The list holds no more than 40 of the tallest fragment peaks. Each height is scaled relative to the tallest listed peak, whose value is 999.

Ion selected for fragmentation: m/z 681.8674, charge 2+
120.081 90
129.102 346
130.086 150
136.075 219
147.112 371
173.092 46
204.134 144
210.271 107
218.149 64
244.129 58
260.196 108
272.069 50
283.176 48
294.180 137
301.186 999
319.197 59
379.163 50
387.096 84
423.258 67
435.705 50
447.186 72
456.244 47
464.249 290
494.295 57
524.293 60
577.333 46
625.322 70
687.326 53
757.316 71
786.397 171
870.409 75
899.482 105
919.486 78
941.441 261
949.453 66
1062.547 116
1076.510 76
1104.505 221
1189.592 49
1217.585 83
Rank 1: LSDKDQVIYPGK (0.99)
Formula: C61H99N15O20
Precursor mass error: +0.9 ppm
Explained intensity: 63%
Backbone bonds with an ion: 9 of 11
Precursor neutral mass: 1361.720 Da
Residues whose order the peaks leave open: S2-D3, D5-Q6
Ion assignments: y1 = 147.11, y2 = 204.13, y3 = 301.19, y4 = 464.25, y5 = 577.33, y8 = 919.49, y9++ = 524.29, y11++ = 625.32, b6 = 687.33, b7 = 786.40, b8 = 899.48, b9 = 1062.55, y1-H2O = 129.10, y1-NH3 = 130.09, y3-H2O = 283.18, DK internal = 244.13, DQVI internal = 456.24, imm Y = 136.08

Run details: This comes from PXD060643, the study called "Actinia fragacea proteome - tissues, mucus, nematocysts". Organism: Actinia fragacea. The sample: material: nematocysts; extract: SDT buffer protein extract, trypsin digest. Proteins were digested with trypsin. Acquisition was done on Q Exactive HF.